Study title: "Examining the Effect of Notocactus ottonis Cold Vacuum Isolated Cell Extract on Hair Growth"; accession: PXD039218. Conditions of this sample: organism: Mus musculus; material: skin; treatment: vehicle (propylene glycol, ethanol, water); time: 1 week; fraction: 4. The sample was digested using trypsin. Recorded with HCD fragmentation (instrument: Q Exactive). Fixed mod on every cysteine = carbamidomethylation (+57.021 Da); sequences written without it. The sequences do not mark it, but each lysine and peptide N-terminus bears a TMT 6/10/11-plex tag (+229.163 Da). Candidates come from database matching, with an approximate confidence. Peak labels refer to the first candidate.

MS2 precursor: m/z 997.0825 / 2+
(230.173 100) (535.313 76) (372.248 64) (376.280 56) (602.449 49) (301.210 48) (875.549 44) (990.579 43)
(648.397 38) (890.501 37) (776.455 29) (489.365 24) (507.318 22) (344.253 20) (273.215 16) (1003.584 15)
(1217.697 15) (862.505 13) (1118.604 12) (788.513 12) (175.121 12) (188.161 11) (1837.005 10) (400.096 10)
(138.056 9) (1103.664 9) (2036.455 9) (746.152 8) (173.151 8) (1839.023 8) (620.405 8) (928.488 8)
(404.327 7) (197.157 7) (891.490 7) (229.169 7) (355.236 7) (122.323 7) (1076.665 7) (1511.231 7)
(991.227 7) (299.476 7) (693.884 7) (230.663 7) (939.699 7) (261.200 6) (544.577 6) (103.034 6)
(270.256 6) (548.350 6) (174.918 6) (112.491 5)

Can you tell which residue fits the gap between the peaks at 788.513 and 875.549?
The gap amounts to 87.036; the matching residue is serine (S) at residue mass 87.032.

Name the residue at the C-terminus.
K (lysine).

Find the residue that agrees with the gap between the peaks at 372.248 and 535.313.
With a residue mass of 163.063, tyrosine (Y) matches the gap of 163.065.

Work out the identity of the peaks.
y1 +K (376.280) | y2 +L (489.365) | y3 +L (602.449) | y5 +AD (788.513) | y6 +S (875.549) | y7 +N[Deamidated] (990.579) | y8 +L (1103.664) | y9 +N (1217.697) | b1 +A (301.210) | b2 +A (372.248) | b3 +Y (535.313) | b4 +L (648.397) | b5 +Q (776.455) | b6 +N (890.501) | b7 +L (1003.584) | b8 +N[Deamidated] (1118.604) | a1 (273.215) | a2 (344.253) | a3 (507.318) | a4 (620.405) | a6 (862.505) | cleaved tag (230.173)

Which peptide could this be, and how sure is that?
* AAYLQNLN[Deamidated]SADLLK 99%